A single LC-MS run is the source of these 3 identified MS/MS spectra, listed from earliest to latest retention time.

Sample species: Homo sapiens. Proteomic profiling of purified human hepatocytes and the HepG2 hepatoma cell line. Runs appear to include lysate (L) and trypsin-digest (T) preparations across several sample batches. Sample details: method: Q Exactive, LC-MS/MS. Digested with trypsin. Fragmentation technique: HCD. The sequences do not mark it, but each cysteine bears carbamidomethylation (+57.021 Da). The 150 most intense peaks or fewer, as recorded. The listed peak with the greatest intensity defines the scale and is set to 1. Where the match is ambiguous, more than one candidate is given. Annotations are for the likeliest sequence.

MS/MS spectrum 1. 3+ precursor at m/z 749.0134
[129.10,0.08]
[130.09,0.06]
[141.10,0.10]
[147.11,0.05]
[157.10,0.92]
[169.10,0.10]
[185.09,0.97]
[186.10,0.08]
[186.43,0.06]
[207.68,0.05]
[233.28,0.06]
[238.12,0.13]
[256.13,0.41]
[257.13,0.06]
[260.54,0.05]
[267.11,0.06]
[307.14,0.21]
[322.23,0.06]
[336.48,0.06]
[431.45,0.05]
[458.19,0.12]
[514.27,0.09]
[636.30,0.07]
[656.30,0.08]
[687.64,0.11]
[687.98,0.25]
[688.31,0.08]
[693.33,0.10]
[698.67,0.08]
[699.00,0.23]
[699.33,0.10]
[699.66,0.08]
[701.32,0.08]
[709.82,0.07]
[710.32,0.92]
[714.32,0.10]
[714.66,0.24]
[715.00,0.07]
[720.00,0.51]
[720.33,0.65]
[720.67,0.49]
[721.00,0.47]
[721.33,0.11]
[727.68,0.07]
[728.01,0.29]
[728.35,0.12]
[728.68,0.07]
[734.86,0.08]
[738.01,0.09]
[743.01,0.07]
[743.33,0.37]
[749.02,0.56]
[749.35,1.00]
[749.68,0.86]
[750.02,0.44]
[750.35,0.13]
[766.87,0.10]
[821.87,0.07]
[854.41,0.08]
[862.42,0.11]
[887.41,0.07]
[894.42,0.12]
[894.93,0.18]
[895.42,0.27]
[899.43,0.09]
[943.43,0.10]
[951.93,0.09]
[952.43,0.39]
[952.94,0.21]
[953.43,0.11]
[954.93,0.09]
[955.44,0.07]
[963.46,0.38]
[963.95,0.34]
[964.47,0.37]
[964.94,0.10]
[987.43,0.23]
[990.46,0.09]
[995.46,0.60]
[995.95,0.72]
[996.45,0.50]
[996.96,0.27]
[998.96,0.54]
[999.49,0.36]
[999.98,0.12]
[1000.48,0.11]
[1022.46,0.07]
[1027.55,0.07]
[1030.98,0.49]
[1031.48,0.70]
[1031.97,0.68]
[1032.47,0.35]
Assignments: 147.11 [y1 +K]; 307.14 [y2 +C]; 899.43 [y7]; 1027.55 [y8 +K]; 514.27 [y8++]; 636.30 [y10++ +ED]; 709.82 [y11++ +M[Oxidation]]; 894.42 [y14++ +QQL]; 951.93 [y15++ +D]; 995.46 [y16++ +S]; 1030.98 [y17++ +A]; 720.00 [y18+++ +P]; 185.09 [b2 +SP]; 256.13 [b3 +A]; 458.19 [b5 +SD]; 714.32 [b7 +QQ]; 129.10 [y1-H2O]; 130.09 [y1-NH3]; 701.32 [y11-NH3++]; 821.87 [y13-NH3++]; 943.43 [y15-NH3++]; 963.46 [y16-CH4SO++]; 1022.46 [y17-NH3++]; 238.12 [b3-H2O]; 157.10 [a2]; 727.68 [precursor-CH4SO+++]; 743.01 [precursor-H2O+++]; 743.33 [precursor-NH3+++]; 749.02 [precursor+++]; 141.10 [int PA-CO]; 169.10 [int PA]; 186.10 [b2 M+1]; 720.33 [y18+++ M+1]; 720.67 [y18+++ M+2]; 749.35 [precursor+++ M+1]; 749.68 [precursor+++ M+2]; 750.02 [precursor+++ M+3]; 894.93 [y14++ M+1]; 995.95 [y16++ M+1]; 996.45 [y16++ M+2]; 996.96 [y16++ M+3]; 1031.48 [y17++ M+1]; 1031.97 [y17++ M+2]; 1032.47 [y17++ M+3]
ID: SPASDQQLM[Oxidation]EDKTSRFTCK 99%
Mods: oxidation on M9
Error: +1.5 ppm

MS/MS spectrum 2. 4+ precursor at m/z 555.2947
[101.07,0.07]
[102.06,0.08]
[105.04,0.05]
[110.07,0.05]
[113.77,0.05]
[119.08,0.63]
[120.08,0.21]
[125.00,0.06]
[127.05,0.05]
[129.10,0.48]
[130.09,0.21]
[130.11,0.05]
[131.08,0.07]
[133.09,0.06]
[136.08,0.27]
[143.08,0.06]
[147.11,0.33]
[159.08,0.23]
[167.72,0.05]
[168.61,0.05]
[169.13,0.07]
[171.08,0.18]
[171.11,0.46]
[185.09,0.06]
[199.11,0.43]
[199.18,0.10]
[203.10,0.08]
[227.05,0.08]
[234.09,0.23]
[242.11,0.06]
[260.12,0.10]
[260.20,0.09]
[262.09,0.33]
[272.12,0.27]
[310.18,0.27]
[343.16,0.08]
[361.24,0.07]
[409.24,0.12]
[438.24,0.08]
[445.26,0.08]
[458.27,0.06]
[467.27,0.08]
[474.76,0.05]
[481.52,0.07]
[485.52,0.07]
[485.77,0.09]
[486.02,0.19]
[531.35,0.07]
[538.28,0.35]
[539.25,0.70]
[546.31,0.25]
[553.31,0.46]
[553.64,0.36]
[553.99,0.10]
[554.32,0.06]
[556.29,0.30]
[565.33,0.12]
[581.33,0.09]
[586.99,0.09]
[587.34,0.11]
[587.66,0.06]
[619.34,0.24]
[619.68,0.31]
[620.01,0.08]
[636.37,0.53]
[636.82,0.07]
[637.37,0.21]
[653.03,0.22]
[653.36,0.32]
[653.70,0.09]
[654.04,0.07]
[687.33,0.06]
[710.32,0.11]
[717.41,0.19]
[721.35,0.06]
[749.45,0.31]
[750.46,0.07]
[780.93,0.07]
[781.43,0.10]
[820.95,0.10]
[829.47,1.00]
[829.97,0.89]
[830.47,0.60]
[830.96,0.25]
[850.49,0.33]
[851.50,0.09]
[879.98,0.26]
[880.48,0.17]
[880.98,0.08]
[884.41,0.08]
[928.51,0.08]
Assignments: 147.11 [y1 +K]; 260.20 [y2 +L]; 361.24 [y3 +T]; 531.35 [y5 +VA]; 717.41 [y7 +GE]; 553.31 [y10++ +PYK]; 780.93 [y14++]; 829.47 [y15++ +P]; 879.98 [y16++ +T]; 586.99 [y16+++]; 928.51 [y17++ +P]; 619.34 [y17+++]; 653.03 [y18+++ +T]; 262.09 [b2 +TC]; 687.33 [b12++]; 129.10 [y1-H2O]; 130.09 [y1-NH3]; 820.95 [y15-NH3++]; 234.09 [a2]; 102.06 [Imm-E]; 136.08 [Imm-Y]; 130.11 [y1-H2O M+1]; 619.68 [y17+++ M+1]; 653.36 [y18+++ M+1]; 653.70 [y18+++ M+2]; 654.04 [y18+++ M+3]; 781.43 [y14++ M+1]; 829.97 [y15++ M+1]; 830.47 [y15++ M+2]; 880.48 [y16++ M+1]; 880.98 [y16++ M+2]
ID: TCTPTPVERAPYKGEVATLK 99%
Mods: only the fixed ones
Error: +1.5 ppm

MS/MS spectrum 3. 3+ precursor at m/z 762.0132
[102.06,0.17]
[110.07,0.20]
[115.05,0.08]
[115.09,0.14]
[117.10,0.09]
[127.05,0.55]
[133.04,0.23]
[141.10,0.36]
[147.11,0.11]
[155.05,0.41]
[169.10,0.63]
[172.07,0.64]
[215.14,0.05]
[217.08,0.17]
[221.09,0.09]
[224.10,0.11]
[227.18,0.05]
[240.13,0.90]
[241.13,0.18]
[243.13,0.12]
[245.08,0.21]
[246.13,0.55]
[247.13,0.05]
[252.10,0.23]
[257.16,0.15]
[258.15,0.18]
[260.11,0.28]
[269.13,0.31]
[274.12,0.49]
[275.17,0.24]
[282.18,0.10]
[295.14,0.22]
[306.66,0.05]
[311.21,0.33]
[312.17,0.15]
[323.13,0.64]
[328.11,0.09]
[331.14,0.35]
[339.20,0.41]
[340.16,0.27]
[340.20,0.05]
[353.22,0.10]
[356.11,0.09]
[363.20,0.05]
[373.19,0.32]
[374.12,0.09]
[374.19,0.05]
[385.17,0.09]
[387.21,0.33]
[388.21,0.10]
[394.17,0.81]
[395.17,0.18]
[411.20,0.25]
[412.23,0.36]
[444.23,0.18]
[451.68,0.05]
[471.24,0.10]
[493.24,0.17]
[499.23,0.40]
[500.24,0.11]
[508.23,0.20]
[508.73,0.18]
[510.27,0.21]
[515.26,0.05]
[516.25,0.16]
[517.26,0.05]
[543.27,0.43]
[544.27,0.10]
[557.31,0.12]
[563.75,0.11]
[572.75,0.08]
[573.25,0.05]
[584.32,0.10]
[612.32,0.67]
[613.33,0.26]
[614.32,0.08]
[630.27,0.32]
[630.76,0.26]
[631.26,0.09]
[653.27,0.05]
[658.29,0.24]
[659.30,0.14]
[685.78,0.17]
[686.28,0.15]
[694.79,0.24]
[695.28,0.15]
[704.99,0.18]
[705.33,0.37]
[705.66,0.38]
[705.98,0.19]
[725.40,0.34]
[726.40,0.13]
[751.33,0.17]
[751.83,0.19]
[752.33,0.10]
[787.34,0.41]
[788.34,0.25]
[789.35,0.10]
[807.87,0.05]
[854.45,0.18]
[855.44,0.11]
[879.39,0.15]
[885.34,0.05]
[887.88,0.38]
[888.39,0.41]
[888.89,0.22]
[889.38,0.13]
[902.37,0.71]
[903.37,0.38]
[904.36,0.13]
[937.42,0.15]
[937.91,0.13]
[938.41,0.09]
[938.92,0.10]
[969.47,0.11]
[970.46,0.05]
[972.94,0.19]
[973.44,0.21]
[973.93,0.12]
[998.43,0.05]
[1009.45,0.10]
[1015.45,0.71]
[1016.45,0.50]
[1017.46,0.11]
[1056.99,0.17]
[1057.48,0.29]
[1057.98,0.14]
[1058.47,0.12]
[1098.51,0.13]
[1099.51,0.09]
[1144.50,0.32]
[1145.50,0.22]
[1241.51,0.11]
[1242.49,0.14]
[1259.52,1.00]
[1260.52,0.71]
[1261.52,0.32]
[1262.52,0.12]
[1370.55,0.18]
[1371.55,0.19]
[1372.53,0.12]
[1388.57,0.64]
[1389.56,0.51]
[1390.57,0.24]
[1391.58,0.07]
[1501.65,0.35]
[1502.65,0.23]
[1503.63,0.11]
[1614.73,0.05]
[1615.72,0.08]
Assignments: 147.11 [y1 +K]; 275.17 [y2 +Q]; 412.23 [y3 +H]; 543.27 [y4 +M]; 658.29 [y5 +D]; 787.34 [y6 +E]; 394.17 [y6++]; 902.37 [y7 +D]; 451.68 [y7++]; 1015.45 [y8 +L]; 508.23 [y8++]; 1144.50 [y9 +E]; 572.75 [y9++]; 1259.52 [y10 +N[Deamidated]]; 630.27 [y10++]; 1388.57 [y11 +E]; 694.79 [y11++]; 1501.65 [y12 +L]; 751.33 [y12++]; 1614.73 [y13 +L]; 807.87 [y13++]; 887.88 [y14++ +C]; 937.42 [y15++ +V]; 972.94 [y16++ +A]; 1056.99 [y18++ +PA]; 704.99 [y18+++]; 172.07 [b2 +GN]; 269.13 [b3 +P]; 340.16 [b4 +A]; 411.20 [b5 +A]; 510.27 [b6 +V]; 257.16 [y2-H2O]; 258.15 [y2-NH3]; 385.17 [y6-H2O++]; 885.34 [y7-NH3]; 998.43 [y8-NH3]; 563.75 [y9-H2O++]; 1241.51 [y10-H2O]; 1242.49 [y10-NH3]; 1370.55 [y11-H2O]; 1371.55 [y11-NH3]; 685.78 [y11-H2O++]; 155.05 [b2-NH3]; 252.10 [b3-NH3]; 323.13 [b4-NH3]; 493.24 [b6-NH3]; 653.27 [b7-NH3]; 241.13 [a3]; 312.17 [a4]; 141.10 [int PA-CO]; 169.10 [int PA]; 215.14 [int LE-CO]; 217.08 [int EN[Deamidated]-CO]; 227.18 [int LL]; 240.13 [int PAA]; 243.13 [int LE]; 245.08 [int EN[Deamidated]]; 246.13 [int CL-CO]; 260.11 [int VC]; 274.12 [int CL]; 331.14 [int AVC]; 339.20 [int PAAV]; 356.11 [int EN[Deamidated]E-H2O]; 373.19 [int VCL]; 374.12 [int EN[Deamidated]E]; 387.21 [int CLL]; 444.23 [int AVCL]; 499.23 [int PAAVC]; 516.25 [int CLLE]; 612.32 [int PAAVCL]; 102.06 [Imm-E]; 110.07 [Imm-H]; 133.04 [Imm-C(cam)]; 247.13 [int CL-CO M+1]; 374.19 [int VCL M+1]; 388.21 [int CLL M+1]; 500.24 [int PAAVC M+1]; 508.73 [y8++ M+1]; 544.27 [y4 M+1]; 573.25 [y9++ M+1]; 613.33 [int PAAVCL M+1]; 630.76 [y10++ M+1]; 631.26 [y10++ M+2]; 659.30 [y5 M+1]; 686.28 [y11-H2O++ M+1]; 705.33 [y18+++ M+1]; 705.66 [y18+++ M+2]; 751.83 [y12++ M+1]; 752.33 [y12++ M+2]; 788.34 [y6 M+1]; 789.35 [y6 M+2]; 888.39 [y14++ M+1]; 888.89 [y14++ M+2]; 903.37 [y7 M+1]; 904.36 [y7 M+2]; 937.91 [y15++ M+1]; 938.41 [y15++ M+2]; 938.92 [y15++ M+3]; 973.44 [y16++ M+1]; 1016.45 [y8 M+1]; 1017.46 [y8 M+2]; 1145.50 [y9 M+1]; 1260.52 [y10 M+1]; 1261.52 [y10 M+2]; 1262.52 [y10 M+3]; 1389.56 [y11 M+1]; 1390.57 [y11 M+2]; 1391.58 [y11 M+3]; 1502.65 [y12 M+1]; 1615.72 [y13 M+1]
ID: GNPAAVCLLEN[Deamidated]ELDEDMHQK 99%
Mods: deamidation on N11
Error: +1.3 ppm